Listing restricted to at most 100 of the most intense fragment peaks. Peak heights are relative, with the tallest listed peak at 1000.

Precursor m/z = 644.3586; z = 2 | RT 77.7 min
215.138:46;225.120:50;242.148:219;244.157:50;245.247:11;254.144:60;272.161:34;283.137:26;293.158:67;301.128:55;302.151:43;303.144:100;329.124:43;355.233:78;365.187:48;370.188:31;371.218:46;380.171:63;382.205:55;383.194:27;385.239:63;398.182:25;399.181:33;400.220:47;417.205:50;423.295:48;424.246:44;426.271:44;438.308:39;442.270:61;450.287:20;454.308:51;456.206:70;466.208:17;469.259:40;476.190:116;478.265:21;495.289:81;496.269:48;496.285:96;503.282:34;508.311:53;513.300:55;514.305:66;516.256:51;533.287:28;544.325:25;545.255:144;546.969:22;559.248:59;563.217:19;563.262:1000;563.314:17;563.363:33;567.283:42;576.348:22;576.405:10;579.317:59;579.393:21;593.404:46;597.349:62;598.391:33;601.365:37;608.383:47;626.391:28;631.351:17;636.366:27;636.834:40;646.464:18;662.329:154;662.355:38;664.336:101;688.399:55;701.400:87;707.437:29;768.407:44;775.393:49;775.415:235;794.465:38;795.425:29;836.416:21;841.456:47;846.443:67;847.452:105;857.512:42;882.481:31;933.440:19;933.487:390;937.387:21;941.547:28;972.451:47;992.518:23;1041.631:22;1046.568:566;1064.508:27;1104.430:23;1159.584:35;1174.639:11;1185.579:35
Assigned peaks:
- y2 +HF, 303.144
- y3 +Y, 466.208
- y4 +P, 563.262
- y5 +V, 662.329
- y6 +L, 775.415
- y7 +A, 846.443
- y8 +S, 933.487
- y9 +I, 1046.568
- y10 +Q, 1174.639
- b2 +IQ, 242.148
- b3 +I, 355.233
- b4 +S, 442.270
- b5 +A, 513.300
- b6 +L, 626.391
- b2-NH3, 225.120
- b5-H2O, 495.289
- b5-NH3, 496.269
- b6-H2O, 608.383
- b7-H2O, 707.437
- a6, 598.391
- internal-ISA, 272.161
- internal-YH, 301.128
- internal-PYH, 398.182
- internal-QISA, 400.220
Top candidate: IQISALVPYHF [0.99]
Formula: C63H94N14O15
Precursor error: +0.3 ppm
Matched intensity: 51%
Cleavages seen: 9 of 10
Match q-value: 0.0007
Observed mass: 1286.703 Da

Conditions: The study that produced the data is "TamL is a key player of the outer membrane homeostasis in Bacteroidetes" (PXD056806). Species: Flavobacterium johnsoniae. Experimental condition: medium: CYE medium. Protein cleavage by trypsin. For these measurements the instrument was timsTOF Pro.